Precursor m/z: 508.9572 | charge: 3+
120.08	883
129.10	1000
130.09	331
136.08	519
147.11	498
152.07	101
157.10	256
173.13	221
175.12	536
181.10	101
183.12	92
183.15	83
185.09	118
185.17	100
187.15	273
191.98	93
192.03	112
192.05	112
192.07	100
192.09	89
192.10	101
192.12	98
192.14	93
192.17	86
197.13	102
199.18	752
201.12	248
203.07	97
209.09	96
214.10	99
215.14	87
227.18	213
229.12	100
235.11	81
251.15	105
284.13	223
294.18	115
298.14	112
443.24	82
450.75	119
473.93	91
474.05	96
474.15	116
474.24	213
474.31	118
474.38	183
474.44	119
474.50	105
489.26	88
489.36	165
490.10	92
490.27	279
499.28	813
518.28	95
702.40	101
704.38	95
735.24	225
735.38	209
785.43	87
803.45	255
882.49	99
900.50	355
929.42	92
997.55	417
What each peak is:
y1 +K: 147.11
y2 +F: 294.18
y4 +SH: 518.28
y6 +AI: 702.40
y7 +T: 803.45
y8 +P: 900.50
y8 2+: 450.75
y9 +P: 997.55
y9 2+: 499.28
b2 +LL: 227.18
y1-H2O: 129.10
y1-NH3: 130.09
y7-H2O: 785.43
y8-H2O: 882.49
y9-H2O 2+: 490.27
a2: 199.18
internal-IS-CO: 173.13
internal-IS-H2O: 183.12
internal-VP: 197.13
internal-IS: 201.12
internal-DS: 203.07
internal-LD: 229.12
F immonium: 120.08
Assignment: LLDSVPPTAISHFK (confidence 0.99)
Modifications: none
Elemental formula: C71H113N17O20
Calculated monoisotopic mass: 1523.8348 Da
Precursor error: +9.8 ppm
Share of listed intensity explained: 55%
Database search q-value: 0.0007
From protein: Nucleolar RNA helicase 2 (DDX21, Q9NR30)
Taxon: Homo sapiens
Neutral mass: 1523.850 Da
Residues the ladder does not order: D3-V5, A9-I10, S11-H12

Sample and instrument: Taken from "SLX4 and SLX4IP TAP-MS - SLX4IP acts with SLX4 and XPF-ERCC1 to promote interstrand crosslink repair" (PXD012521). The biological source of the sample is Homo sapiens. Sample details: strain: HEK293T; material: cells; treatment: untreated; extract: tandem affinity purification (streptavidin and S-protein beads). Protease: trypsin. The peptide ions were fragmented by HCD; the mass spectrometer was Q Exactive.